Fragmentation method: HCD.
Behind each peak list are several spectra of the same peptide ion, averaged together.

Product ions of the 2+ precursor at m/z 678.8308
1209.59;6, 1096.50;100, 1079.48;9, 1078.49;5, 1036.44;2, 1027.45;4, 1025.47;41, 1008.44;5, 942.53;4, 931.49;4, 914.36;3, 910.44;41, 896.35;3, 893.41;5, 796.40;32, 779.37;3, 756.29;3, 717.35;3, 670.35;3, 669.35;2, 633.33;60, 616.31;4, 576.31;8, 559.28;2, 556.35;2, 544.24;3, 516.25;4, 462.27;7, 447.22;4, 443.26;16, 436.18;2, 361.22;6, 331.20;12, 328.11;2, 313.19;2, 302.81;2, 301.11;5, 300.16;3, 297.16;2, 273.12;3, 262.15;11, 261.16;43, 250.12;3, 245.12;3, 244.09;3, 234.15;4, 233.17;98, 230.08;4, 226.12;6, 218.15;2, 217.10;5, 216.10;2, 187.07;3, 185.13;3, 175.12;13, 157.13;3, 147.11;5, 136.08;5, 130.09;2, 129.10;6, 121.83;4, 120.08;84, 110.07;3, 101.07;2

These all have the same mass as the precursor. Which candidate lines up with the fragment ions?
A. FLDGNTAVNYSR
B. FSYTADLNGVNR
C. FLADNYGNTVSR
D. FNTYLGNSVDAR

Selected: C, FLADNYGNTVSR. b and y ions that find a matching peak: 5 for A, 3 for B, 13 for C and 2 for D.

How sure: almost certain
Peak assignments:
imm F	120.08
imm Y	136.08
internal-LA-CO	157.13
y1	175.12
internal-LA	185.13
internal-AD	187.07
internal-NT	216.10
internal-DN	230.08
a2	233.17
y2-NH3	245.12
b2	261.16
y2	262.15
internal-GNT	273.12
internal-LAD	300.16
internal-ADN	301.11
y3	361.22
internal-YGNT	436.18
b4	447.22
y4	462.27
b5-NH3	544.24
y5-NH3	559.28
y5	576.31
y6-NH3	616.31
y6	633.33
y7-NH3	779.37
y7	796.40
y8-NH3	893.41
y8	910.44
y9-NH3	1008.44
y9	1025.47
b10-NH3	1078.49
y10-NH3	1079.48
y10	1096.50
y11	1209.59